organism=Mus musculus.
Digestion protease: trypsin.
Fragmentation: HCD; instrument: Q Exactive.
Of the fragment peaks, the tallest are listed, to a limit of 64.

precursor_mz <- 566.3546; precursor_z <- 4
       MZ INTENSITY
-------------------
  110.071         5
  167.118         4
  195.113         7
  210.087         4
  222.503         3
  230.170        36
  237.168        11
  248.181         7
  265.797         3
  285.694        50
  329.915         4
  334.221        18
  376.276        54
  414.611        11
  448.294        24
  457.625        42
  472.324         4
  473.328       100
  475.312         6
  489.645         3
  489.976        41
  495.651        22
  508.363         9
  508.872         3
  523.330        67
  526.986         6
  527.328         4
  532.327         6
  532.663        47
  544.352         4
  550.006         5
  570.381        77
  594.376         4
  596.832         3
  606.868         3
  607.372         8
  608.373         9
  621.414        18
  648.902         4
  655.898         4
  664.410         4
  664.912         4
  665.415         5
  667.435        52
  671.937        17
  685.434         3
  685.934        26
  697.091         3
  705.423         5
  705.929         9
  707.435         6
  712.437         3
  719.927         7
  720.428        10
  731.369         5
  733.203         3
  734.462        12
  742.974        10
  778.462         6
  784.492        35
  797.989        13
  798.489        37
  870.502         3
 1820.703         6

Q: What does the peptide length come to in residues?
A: 12 residues in total.

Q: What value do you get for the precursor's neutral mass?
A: 2261.389 Da, from (m/z − 1.00728) × 4.

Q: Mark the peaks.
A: 376.276 [y1 +K[TMT6plex]]; 473.328 [y2 +P]; 237.168 [y2^2]; 570.381 [y3 +P]; 285.694 [y3^2]; 667.435 [y4 +P]; 334.221 [y4^2]; 508.363 [b3^2 +[TMT6plex]-AK[TMT6plex]K[TMT6plex]]; 621.414 [b5^2 +PE]; 414.611 [b5^3]; 685.934 [b6^2 +E]; 457.625 [b6^3]; 734.462 [b7^2 +P]; 489.976 [b7^3]; 798.489 [b8^2 +Q]; 532.663 [b8^3]; 778.462 [y5-NH3]; 167.118 [int PP-CO]; 195.113 [int PP]; 230.170 [intact tag]; 508.872 [b3^2 13C]

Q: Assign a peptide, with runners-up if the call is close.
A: [TMT6plex]-AK[TMT6plex]K[TMT6plex]PEEPQPPPK[TMT6plex]
Reliability: 0.99

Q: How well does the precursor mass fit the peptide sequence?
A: The computed m/z is 566.3552; the error is therefore -1.1 ppm.